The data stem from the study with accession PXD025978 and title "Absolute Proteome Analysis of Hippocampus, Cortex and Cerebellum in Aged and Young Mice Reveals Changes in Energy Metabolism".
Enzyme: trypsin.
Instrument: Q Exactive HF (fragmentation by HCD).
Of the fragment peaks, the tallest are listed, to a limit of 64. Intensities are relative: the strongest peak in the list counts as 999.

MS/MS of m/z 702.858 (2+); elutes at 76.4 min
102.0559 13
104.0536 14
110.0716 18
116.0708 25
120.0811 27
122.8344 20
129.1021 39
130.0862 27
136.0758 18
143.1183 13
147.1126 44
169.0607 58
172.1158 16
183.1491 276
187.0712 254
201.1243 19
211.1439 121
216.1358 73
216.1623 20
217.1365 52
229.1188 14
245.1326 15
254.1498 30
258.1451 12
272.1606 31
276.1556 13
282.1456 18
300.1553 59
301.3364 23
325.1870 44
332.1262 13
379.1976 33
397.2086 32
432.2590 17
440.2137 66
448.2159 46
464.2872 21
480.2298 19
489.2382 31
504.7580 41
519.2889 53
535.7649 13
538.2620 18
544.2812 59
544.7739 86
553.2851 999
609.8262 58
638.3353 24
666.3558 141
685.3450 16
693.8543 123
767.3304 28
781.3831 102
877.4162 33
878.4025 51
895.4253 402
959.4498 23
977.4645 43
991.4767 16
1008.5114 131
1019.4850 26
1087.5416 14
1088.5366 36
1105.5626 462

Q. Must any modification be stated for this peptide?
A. No, none to report.

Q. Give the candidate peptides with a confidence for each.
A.
1. EGLPINDFSREK: 0.99

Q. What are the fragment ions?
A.
102.0559 → a1
120.0811 → F immonium
129.1021 → y1-18
130.0862 → y1-17
147.1126 → y1
169.0607 → b2-18
183.1491 → int(LP-28)
187.0712 → b2
211.1439 → int(LP)
258.1451 → y2-18
272.1606 → a3
276.1556 → y2
282.1456 → b3-18
300.1553 → b3
325.1870 → int(PIN)
379.1976 → b4-18
397.2086 → b4
432.2590 → y3
440.2137 → int(PIND)
448.2159 → y7^2
504.7580 → y8^2
519.2889 → y4
544.2812 → y9-18^2
544.7739 → y9-17^2
553.2851 → y9^2
609.8262 → y10^2
638.3353 → y11^2
666.3558 → y5
693.8543 → p-18^2
781.3831 → y6
877.4162 → y7-18
878.4025 → y7-17
895.4253 → y7
991.4767 → y8-17
1008.5114 → y8
1088.5366 → y9-17
1105.5626 → y9

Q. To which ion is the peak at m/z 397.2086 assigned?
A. mz=397.2086; ion=b4; description=the first 4 residues (EGLP), charge 1+

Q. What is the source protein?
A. Malate dehydrogenase, cytoplasmic (Mdh1, P14152), residues 301 to 312.

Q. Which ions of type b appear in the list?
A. b2, b3 and b4.